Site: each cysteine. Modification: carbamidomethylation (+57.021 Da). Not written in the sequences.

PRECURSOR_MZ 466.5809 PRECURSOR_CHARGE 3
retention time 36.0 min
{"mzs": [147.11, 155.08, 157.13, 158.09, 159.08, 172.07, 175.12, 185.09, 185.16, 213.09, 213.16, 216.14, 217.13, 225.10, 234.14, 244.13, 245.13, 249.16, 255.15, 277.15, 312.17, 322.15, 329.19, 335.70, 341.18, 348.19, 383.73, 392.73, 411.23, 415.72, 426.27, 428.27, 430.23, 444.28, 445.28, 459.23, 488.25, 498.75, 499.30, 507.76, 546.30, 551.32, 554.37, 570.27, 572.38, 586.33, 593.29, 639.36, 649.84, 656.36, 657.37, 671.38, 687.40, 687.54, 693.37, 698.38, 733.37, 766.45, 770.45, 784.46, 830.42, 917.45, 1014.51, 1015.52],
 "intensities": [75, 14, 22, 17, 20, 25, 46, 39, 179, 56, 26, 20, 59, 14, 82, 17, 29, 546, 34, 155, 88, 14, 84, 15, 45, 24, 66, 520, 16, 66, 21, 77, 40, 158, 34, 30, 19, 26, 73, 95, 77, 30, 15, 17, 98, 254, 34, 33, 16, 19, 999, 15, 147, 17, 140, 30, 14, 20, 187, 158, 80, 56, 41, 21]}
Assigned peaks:
m/z 175.12: y1
m/z 546.30: y5
m/z 693.37: y6
m/z 830.42: y7
m/z 415.72: y7++
m/z 917.45: y8
m/z 459.23: y8++
m/z 1014.51: y9
m/z 507.76: y9++
m/z 593.29: y11++
m/z 213.16: b2
m/z 158.09: y1-NH3
m/z 498.75: y9-H2O++
m/z 185.16: a2
Match: VIGNPSHFTAQAR (prob. 0.99)
Molecular formula: C61H96N20O18
Precursor error: -0.2 ppm
Share of listed intensity explained: 17%
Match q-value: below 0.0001
Precursor neutral mass: 1396.721 Da
Likely co-fragmented peptide: YLASAVGPR (2+, m/z 467.26): b2 277.15, y3 329.19, b3 348.19, y5 499.30, y6 586.33, y7 657.37, y8 770.45

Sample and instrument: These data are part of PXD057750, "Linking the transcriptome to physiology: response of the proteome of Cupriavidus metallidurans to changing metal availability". The sample derives from Cupriavidus metallidurans CH34. The sample: medium: Tris-buffered mineral salt medium with sodium gluconate. Proteins were digested with trypsin. The peptide ions were fragmented by HCD; the mass spectrometer was Orbitrap Exploris 480.